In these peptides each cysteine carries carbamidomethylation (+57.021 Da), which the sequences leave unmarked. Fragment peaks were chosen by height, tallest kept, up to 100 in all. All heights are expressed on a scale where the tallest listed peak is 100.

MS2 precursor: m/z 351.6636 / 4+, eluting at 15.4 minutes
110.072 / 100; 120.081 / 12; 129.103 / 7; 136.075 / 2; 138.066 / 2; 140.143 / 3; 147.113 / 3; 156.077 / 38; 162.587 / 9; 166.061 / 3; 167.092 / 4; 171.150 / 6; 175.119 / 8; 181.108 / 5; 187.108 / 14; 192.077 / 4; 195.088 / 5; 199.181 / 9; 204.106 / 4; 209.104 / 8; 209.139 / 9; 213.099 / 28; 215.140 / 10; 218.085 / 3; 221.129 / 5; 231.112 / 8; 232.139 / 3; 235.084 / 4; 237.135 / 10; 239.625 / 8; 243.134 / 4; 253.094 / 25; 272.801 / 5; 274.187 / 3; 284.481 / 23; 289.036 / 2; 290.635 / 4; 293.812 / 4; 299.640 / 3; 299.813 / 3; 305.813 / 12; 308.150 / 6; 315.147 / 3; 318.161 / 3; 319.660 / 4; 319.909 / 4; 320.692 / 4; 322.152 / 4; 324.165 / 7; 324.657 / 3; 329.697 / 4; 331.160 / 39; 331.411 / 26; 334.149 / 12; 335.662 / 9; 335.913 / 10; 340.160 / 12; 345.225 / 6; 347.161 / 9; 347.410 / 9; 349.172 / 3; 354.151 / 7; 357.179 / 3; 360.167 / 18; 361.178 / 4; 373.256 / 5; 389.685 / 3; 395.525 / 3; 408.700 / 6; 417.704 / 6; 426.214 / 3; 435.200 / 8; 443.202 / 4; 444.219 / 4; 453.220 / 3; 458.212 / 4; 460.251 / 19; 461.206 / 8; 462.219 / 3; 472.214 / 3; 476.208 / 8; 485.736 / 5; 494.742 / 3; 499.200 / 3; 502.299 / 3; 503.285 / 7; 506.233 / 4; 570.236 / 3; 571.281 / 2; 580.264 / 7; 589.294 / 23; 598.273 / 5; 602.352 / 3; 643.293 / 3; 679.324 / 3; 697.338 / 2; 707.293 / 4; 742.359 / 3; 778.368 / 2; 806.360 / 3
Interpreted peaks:
* 110.072 = immonium H
* 156.077 = y1
* 213.099 = y2
* 253.094 = b2
* 360.167 = y3
* 120.081 = immonium F
* 334.149 = b3-H2O
* 335.913 = prec-CH4SO++++ 13C
* 237.135 = internal HV
* 209.139 = internal HV-CO
* 335.662 = prec-CH4SO++++
* 347.161 = prec-H2O++++
* 347.410 = prec-NH3++++
* 231.112 = y4++
* 209.104 = internal AH
* 435.200 = b4-CH4SO
* 324.165 = a3
* 354.151 = b6++
* 580.264 = y5-H2O
* 408.700 = y7-H2O++
* 417.704 = y7++
* 598.273 = y5
* 195.088 = y2-H2O
* 181.108 = internal AH-CO
* 444.219 = y8-H2O++
* 290.635 = y5-H2O++
* 707.293 = b6
* 443.202 = y4-H2O
* 506.233 = b5-CH4SO
* 235.084 = b2-H2O
* 453.220 = y8++
* 742.359 = b7-CH4SO
* 806.360 = b7
* 499.200 = b4
* 349.172 = y6++
* 299.640 = y5++
* 315.147 = b8+++
* 643.293 = b6-CH4SO
* 472.214 = b8++
* 679.324 = y6-H2O
* 570.236 = b5
* 697.338 = y6
* 138.066 = y1-H2O
* 778.368 = a7
Best hit: HDVM[+15.9949]AHVHTFGH (high, 99%)
Modifications: oxidation on M4
Precursor mass error: +3.7 ppm
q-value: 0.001
Species: Homo sapiens
Precursor neutral mass: 1402.625 Da
Termini: one end was not made by the enzyme
Stretches of unproven order: H1-D2, V3-M4

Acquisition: The sample derives from Homo sapiens. Protease used: trypsin. Peptides were fragmented with HCD and the spectra were recorded on Q Exactive.